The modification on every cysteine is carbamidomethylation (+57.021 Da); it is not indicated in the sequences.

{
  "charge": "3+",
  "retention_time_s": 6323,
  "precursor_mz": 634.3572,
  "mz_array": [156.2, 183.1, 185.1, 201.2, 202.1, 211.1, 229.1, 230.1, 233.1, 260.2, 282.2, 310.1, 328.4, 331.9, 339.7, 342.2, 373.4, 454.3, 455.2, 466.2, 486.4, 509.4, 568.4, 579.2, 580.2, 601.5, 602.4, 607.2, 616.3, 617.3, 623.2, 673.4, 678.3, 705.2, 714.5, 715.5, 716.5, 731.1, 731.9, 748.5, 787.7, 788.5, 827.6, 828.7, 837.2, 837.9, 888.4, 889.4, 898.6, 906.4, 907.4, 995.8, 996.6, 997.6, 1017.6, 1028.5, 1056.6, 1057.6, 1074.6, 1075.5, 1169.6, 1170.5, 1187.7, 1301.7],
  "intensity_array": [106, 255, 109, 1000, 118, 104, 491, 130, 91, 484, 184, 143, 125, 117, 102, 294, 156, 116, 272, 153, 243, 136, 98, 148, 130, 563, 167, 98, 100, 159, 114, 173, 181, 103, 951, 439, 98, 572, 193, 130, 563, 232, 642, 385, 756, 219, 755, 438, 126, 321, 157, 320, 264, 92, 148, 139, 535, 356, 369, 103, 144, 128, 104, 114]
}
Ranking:
  EVVLDNVDPAILDLIIK and a sodium ion in place of a proton (+21.982 Da), position not fixed by the fragments (90%)
Protein match: Kelch-like protein 41 (KLHL41, O60662)
Identified fragments:
201.2 a2
714.5 y6
837.2 y15^2+
827.6 y7
731.1 y13^2+
787.7 y14^2+
601.5 y5
229.1 b2
260.2 y2
715.5 y6 13C
828.7 y7 13C
1074.6 b10
906.4 b8
995.8 y9
486.4 y4
673.4 y12^2+
602.4 y5 13C
907.4 b8 13C
373.4 y3
1169.6 b11-18
1170.5 b11-18 13C
898.6 y8
328.4 b3
1187.7 b11
211.1 b2-18
1075.5 b10 13C
616.3 y11^2+

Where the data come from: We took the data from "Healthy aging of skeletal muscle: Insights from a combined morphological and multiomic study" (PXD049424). Source organism: Homo sapiens. Cryosections lysed in SDS buffer with sonication, reduced (TCEP), alkylated (IAA), S-Trap trypsin digestion; nano-LC C18 120 min gradient, DIA acquisition on Orbitrap with iRT standards; MaxQuant library-based LFQ. The sample: material: skeletal muscle biopsy; clinical group: healthy (no neuromuscular disorder); extract: whole tissue protein lysate, tryptic digest. The proteins had been digested by trypsin. The mass spectrometer used was Orbitrap Fusion Lumos, with HCD as the fragmentation method. Fragment m/z values are accurate only to about 0.5.